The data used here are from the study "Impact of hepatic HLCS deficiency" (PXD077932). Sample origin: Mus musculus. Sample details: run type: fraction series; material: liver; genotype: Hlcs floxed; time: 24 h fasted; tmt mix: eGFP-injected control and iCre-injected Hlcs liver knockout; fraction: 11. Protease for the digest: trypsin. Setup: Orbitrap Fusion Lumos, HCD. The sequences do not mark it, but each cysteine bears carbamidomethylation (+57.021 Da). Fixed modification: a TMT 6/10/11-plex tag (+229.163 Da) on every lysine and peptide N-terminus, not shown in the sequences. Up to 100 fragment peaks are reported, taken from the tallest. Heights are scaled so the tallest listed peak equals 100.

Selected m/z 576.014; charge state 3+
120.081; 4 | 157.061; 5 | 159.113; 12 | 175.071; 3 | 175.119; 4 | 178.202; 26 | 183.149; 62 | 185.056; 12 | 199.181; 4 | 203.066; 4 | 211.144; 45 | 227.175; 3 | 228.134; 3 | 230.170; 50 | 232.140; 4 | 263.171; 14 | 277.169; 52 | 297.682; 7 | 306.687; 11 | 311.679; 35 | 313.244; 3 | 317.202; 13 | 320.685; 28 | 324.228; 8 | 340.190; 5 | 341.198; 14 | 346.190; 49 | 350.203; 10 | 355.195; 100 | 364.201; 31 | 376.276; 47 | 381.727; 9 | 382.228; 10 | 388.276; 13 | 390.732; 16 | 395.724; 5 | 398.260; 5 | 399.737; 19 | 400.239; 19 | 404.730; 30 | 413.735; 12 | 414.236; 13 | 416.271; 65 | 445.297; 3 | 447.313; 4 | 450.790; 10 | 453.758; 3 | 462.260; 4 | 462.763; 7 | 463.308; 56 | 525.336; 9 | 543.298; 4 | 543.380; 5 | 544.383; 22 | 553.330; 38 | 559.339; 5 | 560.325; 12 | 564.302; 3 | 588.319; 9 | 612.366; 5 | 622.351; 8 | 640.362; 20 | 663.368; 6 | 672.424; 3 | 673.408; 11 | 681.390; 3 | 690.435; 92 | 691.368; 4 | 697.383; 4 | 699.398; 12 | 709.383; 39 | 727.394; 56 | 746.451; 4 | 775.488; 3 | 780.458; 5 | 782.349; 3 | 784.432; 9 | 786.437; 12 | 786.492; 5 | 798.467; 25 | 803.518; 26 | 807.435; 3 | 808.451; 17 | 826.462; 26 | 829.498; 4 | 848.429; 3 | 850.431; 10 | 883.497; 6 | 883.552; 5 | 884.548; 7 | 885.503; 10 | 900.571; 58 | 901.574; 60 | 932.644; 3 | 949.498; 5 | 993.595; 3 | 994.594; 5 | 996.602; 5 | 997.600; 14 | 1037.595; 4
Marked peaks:
  376.276 y1 +K
  463.308 y2 +S
  690.435 y4 +LN
  803.518 y5 +L
  900.571 y6 +P
  450.790 y6^2
  317.202 b1 +S
  416.271 b2 +V
  553.330 b3 +H
  277.169 b3^2
  640.362 b4 +S
  320.685 b4^2
  727.394 b5 +S
  364.201 b5^2
  826.462 b6 +V
  413.735 b6^2
  462.260 b7^2 +P
  445.297 y2-H2O
  559.339 y3-H2O
  560.325 y3-NH3
  672.424 y4-H2O
  673.408 y4-NH3
  786.492 y5-NH3
  883.552 y6-NH3
  398.260 b2-H2O
  622.351 b4-H2O
  311.679 b4-H2O^2
  709.383 b5-H2O
  355.195 b5-H2O^2
  808.451 b6-H2O
  404.730 b6-H2O^2
  388.276 a2
  525.336 a3
  612.366 a4
  699.398 a5
  798.467 a6
  157.061 SS-H2O internal
  175.071 SS internal
  183.149 PL-CO internal
  199.181 LL-CO internal
  211.144 PL internal
  227.175 LL internal
  228.134 LN internal
  324.228 PLL internal
  230.170 tag ion
  901.574 y6 iso1
Interpretation: SVHSSVPLLNSK
P(correct): 0.99
Mods: only the fixed ones | Chemical formula: C71[13C]8H134N18[15N]2O22 | Calculated mass: 1725.0191 Da | Bonds covered: 10 of 11 | From protein: Acetyl-CoA carboxylase 1 (Acaca, Q5SWU9) | Protein positions: 1904-1915 | Protein's organism: Mus musculus | Measured neutral mass: 1725.020 Da